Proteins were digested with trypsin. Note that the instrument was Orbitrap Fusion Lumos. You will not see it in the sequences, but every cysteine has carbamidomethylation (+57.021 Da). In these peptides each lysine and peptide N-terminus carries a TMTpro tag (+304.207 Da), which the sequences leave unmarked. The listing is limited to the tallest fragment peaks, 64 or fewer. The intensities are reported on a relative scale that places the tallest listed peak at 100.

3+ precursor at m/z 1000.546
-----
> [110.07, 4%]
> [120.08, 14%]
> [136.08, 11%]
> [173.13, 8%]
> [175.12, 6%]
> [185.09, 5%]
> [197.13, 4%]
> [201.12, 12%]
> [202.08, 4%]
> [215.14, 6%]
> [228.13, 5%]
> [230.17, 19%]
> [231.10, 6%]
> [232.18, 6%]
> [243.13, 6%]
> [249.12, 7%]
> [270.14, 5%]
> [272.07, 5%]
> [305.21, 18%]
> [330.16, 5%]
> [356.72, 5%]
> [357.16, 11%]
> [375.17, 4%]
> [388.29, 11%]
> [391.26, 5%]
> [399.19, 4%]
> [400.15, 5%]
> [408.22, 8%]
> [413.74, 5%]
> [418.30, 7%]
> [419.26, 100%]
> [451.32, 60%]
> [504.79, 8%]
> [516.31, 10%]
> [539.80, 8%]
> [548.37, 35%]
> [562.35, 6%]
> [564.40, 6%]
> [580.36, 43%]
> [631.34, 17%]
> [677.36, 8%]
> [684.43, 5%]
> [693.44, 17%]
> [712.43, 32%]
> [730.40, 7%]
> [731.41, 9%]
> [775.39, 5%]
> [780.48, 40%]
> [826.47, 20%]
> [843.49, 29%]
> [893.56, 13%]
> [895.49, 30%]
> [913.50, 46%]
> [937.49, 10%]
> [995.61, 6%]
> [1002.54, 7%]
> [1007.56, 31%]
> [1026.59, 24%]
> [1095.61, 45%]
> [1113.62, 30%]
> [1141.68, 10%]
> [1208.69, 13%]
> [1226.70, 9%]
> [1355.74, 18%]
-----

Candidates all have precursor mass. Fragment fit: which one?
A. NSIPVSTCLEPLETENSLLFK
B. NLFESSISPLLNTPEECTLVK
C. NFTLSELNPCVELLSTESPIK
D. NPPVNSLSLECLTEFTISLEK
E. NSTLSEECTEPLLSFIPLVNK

D (NPPVNSLSLECLTEFTISLEK).

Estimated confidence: almost certain
Fragment annotation: 419.26 b1, 451.32 y1, 913.50 b6, 1095.61 b8-H2O, 580.36 y2, 780.48 y4, 712.43 b4, 895.49 b6-H2O, 1113.62 b8, 1026.59 b7, 826.47 b5, 1355.74 b10, 305.21 tag ion, 693.44 y3, 120.08 immonium F, 1208.69 b9-H2O, 893.56 y5, 201.12 int(SL), 357.16 int(CLT-H2O), 516.31 b2, 1141.68 y7, 1226.70 b9, 408.22 int(PPVN), 173.13 int(SL-CO), 249.12 int(FT), 562.35 y2-H2O, 215.14 int(LT), 231.10 int(TE), 243.13 int(LE), 330.16 int(SLE), 684.43 a4, 391.26 a1, 197.13 int(PV), 375.17 int(CLT), 202.08 int(NS)